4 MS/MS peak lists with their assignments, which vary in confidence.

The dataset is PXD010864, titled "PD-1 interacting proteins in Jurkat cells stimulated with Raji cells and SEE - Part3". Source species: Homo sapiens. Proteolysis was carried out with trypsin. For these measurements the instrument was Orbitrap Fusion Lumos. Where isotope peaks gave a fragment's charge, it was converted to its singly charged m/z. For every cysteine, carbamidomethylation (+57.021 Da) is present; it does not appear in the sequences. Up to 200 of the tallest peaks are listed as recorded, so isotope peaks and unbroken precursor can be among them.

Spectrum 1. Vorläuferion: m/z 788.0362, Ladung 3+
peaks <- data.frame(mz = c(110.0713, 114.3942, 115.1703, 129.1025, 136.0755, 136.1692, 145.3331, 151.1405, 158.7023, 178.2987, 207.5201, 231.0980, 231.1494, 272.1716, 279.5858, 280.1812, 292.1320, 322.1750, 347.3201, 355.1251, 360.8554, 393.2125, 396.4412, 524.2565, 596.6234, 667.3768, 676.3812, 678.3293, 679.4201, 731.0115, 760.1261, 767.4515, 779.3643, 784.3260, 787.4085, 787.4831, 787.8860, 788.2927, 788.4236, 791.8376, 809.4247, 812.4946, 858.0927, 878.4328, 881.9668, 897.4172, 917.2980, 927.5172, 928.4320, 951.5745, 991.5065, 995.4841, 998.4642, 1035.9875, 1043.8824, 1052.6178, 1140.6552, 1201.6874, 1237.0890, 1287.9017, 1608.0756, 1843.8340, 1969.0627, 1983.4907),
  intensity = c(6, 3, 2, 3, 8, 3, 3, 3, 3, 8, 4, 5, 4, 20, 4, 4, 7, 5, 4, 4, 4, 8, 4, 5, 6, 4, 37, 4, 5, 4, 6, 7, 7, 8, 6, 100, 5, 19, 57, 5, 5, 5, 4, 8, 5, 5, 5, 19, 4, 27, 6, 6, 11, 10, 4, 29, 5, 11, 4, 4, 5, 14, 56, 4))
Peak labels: immonium H = 110.0713, a2 = 231.0980, y2 = 292.1320, b3-18 = 355.1251, b7 = 779.3643, y6 = 784.3260, y7 = 897.4172, y17(2+) = 995.4841, y8 = 998.4642, b18(2+) = 1035.9875, b16 = 1843.8340
Possible peptides:
* EENVGLHQTLDQTLNELNCI and a sodium ion in place of a proton (+21.982 Da), position not fixed by the fragments: 40%

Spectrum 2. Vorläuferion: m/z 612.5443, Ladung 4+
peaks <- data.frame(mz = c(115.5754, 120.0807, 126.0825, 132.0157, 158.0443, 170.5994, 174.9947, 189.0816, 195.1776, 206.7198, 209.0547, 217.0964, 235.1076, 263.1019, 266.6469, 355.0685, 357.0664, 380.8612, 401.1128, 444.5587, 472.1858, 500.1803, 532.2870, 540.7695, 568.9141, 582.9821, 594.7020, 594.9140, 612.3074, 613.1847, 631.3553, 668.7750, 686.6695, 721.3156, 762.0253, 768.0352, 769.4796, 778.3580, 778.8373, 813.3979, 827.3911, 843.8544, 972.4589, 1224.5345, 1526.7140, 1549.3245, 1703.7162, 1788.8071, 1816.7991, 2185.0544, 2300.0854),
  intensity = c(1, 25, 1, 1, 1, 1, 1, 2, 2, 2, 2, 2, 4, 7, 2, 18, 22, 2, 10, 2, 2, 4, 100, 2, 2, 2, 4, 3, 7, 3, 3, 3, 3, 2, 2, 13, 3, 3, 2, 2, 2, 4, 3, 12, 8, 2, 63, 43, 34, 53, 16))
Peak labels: immonium F = 120.0807, a2 = 235.1076, b2 = 263.1019, y4(2+) = 266.6469, y4 = 532.2870, y5 = 631.3553, y16(2+) = 972.4589, b15 = 1703.7162, a16 = 1788.8071, b16 = 1816.7991, y19 = 2185.0544, y20 = 2300.0854
Possible peptides:
* FDGALNVDLTEFQTNLVPYPR and a calcium ion in place of two protons (+37.947 Da), position not fixed by the fragments: 40%

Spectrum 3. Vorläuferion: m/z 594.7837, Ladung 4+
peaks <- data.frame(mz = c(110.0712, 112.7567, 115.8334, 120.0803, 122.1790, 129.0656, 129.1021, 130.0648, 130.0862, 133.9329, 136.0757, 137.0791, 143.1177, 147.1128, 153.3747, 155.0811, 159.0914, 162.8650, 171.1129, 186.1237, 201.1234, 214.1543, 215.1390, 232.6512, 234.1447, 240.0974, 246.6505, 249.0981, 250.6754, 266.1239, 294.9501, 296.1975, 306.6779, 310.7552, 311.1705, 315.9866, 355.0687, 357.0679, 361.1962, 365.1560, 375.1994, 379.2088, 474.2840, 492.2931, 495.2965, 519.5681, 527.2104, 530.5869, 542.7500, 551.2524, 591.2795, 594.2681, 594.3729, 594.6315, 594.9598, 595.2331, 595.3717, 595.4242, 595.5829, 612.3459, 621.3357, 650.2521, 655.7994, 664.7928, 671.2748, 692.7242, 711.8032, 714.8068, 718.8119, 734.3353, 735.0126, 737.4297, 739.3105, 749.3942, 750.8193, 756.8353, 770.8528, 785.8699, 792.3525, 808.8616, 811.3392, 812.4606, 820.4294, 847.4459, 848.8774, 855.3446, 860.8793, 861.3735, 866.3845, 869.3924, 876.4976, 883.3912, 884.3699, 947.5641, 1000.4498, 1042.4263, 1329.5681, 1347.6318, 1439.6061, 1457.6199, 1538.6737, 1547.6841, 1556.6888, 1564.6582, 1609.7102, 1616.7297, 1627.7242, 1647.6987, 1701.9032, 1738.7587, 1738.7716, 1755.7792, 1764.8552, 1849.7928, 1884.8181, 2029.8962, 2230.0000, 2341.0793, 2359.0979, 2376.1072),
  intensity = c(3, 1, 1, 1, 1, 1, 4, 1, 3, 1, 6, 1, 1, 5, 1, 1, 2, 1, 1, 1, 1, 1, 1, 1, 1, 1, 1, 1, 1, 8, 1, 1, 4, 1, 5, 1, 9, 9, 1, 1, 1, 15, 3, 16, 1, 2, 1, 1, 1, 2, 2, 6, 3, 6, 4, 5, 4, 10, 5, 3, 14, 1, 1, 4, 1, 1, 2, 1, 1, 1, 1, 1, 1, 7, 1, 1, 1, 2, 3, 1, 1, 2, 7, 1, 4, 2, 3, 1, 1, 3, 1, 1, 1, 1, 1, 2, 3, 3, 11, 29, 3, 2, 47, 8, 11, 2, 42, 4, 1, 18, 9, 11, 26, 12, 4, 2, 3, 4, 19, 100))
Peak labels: immonium H = 110.0712, y1-18 = 129.1021, y1-17 = 130.0862, immonium Y = 136.0757, immonium Y iso1 = 137.0791, int(AV-28) = 143.1177, y1 = 147.1128, int(AV) = 171.1129, int(TV) = 201.1234, y2 = 234.1447, b4(2+) = 246.6505, b2-17 = 249.0981, b2 = 266.1239, y5(2+) = 306.6779, b5(2+) = 311.1705, b3-18 = 361.1962, b6(2+) = 375.1994, b3 = 379.2088, b4-18 = 474.2840, b4 = 492.2931, y13(3+) = 519.5681, y5 = 612.3459, b5 = 621.3357, y11(2+) = 664.7928, b6 = 749.3942, y7 = 812.4606, b7 = 820.4294, y15-18(2+) = 869.3924, y12-18 = 1439.6061, y12 = 1457.6199, y13-18 = 1538.6737, y13 = 1556.6888, b13 = 1564.6582, y14-18 = 1609.7102, y14 = 1627.7242, b14-18 = 1647.6987, y15-17 = 1738.7587, y15 = 1755.7792, y16 = 1884.8181, b17 = 2029.8962, b19 = 2230.0000, precursor = 2376.1072
Possible peptides:
* HQILEQAVEDYAETVHQLSK, carrying a calcium ion in place of two protons (+37.947 Da) at an undetermined site: 90%

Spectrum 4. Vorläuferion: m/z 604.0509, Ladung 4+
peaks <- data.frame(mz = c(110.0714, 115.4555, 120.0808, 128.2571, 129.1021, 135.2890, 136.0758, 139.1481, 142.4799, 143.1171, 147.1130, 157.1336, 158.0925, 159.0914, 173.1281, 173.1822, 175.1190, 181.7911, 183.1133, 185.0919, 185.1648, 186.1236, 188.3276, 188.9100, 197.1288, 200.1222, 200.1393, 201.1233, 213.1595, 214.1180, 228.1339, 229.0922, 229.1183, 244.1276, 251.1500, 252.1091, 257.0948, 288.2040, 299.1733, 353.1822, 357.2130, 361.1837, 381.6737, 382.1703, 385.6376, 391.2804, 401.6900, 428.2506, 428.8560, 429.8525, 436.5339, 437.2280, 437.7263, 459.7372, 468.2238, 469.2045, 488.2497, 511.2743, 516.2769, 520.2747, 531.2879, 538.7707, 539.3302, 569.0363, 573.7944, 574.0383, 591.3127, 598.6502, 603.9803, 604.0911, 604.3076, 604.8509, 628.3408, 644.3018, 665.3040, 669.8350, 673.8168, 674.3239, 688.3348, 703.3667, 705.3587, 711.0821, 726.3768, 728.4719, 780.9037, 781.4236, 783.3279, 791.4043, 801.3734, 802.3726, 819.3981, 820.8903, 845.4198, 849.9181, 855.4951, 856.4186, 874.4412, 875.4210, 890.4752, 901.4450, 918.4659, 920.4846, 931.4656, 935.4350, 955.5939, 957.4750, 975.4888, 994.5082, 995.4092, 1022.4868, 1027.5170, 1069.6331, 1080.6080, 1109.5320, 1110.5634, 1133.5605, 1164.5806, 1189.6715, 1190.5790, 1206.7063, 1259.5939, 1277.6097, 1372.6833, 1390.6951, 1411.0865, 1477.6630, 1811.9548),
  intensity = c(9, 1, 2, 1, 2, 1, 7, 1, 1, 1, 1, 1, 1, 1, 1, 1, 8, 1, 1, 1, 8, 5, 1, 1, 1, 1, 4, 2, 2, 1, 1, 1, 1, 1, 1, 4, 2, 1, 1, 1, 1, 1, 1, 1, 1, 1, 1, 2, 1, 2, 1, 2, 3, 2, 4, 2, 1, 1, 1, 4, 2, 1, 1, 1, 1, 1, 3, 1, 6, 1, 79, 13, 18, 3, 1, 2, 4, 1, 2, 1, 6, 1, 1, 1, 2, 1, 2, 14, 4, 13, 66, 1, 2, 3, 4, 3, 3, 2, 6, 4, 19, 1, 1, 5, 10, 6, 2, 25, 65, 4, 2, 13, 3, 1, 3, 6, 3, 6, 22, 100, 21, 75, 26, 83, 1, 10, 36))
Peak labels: no ion series assigned
Possible peptides: no peptide assigned